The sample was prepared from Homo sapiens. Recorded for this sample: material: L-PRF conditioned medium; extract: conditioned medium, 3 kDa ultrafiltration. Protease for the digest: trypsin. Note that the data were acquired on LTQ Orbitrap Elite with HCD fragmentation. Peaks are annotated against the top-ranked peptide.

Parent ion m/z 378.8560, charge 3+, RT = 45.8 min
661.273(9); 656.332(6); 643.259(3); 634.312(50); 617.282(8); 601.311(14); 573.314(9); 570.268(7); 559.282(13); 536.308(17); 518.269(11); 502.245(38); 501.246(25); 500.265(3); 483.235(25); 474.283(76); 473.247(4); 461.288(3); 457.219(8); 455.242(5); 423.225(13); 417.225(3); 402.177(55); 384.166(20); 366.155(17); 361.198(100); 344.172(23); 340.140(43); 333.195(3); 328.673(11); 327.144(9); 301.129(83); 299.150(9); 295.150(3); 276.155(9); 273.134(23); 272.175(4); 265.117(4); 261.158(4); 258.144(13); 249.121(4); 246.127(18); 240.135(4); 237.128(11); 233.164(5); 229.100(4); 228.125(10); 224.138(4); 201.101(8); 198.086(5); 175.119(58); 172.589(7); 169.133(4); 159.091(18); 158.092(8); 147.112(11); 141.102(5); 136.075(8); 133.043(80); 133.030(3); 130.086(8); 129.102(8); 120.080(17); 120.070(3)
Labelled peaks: {"133.043": "C(cam) immonium", "136.075": "Y immonium", "158.092": "y1-NH3", "159.091": "W immonium", "172.589": "y2-NH3++", "175.119": "y1", "265.117": "internal YT", "273.134": "a2", "301.129": "b2", "344.172": "y2-NH3", "361.198": "y2", "384.166": "b3-H2O", "402.177": "b3", "473.247": "a4", "474.283": "y3", "483.235": "b4-H2O", "501.246": "b4", "617.282": "y4-NH3", "634.312": "y4", "643.259": "b5-H2O", "661.273": "b5"}
Best candidate: HYTVC[Carbamidomethyl]IWR, probability 99%
Molecular formula: C52H75N15O12S | Calculated mass: 1133.5440 Da | Intensity explained: 63% | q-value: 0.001 | Measured neutral mass: 1133.546 Da | Residues whose order the peaks leave open: H1-Y2